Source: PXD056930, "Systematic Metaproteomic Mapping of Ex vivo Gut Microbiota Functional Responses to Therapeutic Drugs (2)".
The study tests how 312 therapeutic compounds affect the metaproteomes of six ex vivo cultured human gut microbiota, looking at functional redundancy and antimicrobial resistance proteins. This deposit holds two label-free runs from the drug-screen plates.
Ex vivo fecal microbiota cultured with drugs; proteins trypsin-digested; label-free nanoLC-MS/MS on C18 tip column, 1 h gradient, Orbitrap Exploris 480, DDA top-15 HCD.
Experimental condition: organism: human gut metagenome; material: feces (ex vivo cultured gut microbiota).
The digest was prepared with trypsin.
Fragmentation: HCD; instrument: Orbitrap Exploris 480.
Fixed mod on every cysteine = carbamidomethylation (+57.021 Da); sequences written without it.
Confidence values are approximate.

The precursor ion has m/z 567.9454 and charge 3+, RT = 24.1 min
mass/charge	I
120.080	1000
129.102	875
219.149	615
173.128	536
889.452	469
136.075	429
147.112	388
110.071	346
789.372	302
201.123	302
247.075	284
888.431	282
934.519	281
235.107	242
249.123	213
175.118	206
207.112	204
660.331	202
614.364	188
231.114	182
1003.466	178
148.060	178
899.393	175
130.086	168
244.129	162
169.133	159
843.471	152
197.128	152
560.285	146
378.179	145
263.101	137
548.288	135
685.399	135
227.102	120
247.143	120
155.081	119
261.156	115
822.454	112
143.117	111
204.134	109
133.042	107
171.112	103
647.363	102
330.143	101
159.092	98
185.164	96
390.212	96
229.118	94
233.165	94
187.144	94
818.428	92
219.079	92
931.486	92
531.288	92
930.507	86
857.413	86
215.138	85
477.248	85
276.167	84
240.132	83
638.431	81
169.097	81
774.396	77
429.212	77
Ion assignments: imm(H) (110.07) | imm(F) (120.08) | y1-H2O (129.10) | y1-NH3 (130.09) | imm(C(cam)) (133.04) | y1 (147.11) | y2-NH3 (201.12) | a2 (249.12) | b3-H2O (330.14) | y3 (378.18) | y4 (477.25) | y5 (548.29) | y8 (843.47) | y9 (930.51)
Best match: EFAASEHSPVVAVCAK - strong, 90%
Mods: only the fixed ones | Chemical formula: C74H116N20O24S | Matched intensity: 33% | Bond coverage: 6 of 15 | Observed mass: 1700.814 Da | Stretches of unproven order: E1-H7, P9-V11, C14-A15
Likely co-fragmented peptide: MDVEEEINR, 2+, precursor 567.76. Ions: y1 (175.12) | b2 (247.08) | y4 (531.29) | y5 (660.33) | y6 (789.37) | y8 (1003.47)